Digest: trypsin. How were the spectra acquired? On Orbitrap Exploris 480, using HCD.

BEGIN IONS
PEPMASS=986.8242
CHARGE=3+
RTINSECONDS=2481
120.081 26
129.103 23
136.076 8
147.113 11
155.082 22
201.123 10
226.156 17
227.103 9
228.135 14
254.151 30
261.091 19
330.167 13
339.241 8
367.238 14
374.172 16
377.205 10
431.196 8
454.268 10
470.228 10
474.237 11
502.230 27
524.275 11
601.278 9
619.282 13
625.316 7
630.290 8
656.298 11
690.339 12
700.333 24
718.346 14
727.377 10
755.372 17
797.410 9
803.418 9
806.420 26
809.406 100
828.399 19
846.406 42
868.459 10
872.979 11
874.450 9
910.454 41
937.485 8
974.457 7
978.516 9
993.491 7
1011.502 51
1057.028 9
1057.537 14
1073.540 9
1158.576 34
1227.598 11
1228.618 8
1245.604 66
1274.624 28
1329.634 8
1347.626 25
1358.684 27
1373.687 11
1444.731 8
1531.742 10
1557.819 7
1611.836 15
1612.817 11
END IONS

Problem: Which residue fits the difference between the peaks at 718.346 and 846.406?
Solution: Observed 128.060, residue mass 128.059, matched to glutamine (Q).

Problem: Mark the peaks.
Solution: 147.113 y1 +K, 377.205 y3 +TE, 524.275 y4 +F, 625.316 y5 +T, 809.406 y7 +PS, 910.454 y8 +T, 1011.502 y9 +T, 1158.576 y10 +F, 1245.604 y11 +S, 1358.684 y12 +I, 1611.836 y15 +PGV, 806.420 y15^2+, 1057.028 y20^2+, 261.091 b2 +ME, 374.172 b3 +I, 619.282 b6 +SGT, 718.346 b7 +V, 846.406 b8 +Q, 1347.626 b13, 129.103 y1-18, 993.491 y9-18, 1227.598 y11-18, 797.410 y15-18^2+, 700.333 b7-18, 828.399 b8-18, 1329.634 b13-18, 155.082 internal PG, 201.123 internal IS, 227.103 internal PE, 228.135 internal VQ, 254.151 internal PGV, 367.238 internal PGVI, 431.196 internal PEFG, 454.268 internal PGVIS, 502.230 internal QPEF, 120.081 Imm-F, 1057.537 y20^2+ isotope

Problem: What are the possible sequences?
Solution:
  MEISGTVQPEFGAPGVISFTTPSTFTEK: 0.99
Likely interfering peptide: TLDISAVSNAQAIADEVEK, charge 2, m/z 987.51; its peaks: 330.167 b3, 803.418 y7, 874.450 y8, 1274.624 y12, 1373.687 y13, 1444.731 y14